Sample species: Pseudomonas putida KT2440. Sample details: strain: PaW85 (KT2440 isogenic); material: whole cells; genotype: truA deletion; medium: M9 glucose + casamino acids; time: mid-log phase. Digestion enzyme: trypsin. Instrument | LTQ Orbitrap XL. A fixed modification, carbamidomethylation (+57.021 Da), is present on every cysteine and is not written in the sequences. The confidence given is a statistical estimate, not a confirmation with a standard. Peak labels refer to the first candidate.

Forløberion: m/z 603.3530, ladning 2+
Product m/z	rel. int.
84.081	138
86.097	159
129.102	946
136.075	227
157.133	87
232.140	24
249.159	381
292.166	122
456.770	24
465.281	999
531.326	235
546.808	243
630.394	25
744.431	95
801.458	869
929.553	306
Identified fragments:
232.140	y2
531.326	y5
630.394	y6
744.431	y7
801.458	y8
929.553	y9
465.281	y9++
546.808	y10++
456.770	y9-NH3++
249.159	a2
292.166	int YK
84.081	immonium K-NH3
86.097	immonium L/I
136.075	immonium Y
Peptide matches:
#1 LYKGNVTVVGR (99%)
PTMs: none; Calculated monoisotopic mass: 1204.6928 Da; Mass error: -1.1 ppm; Protein: Argininosuccinate synthase (argG, P59604); Position in protein: 347-357; Measured neutral mass: 1204.691 Da; Residues whose order the peaks leave open: T7-V9, G10-R11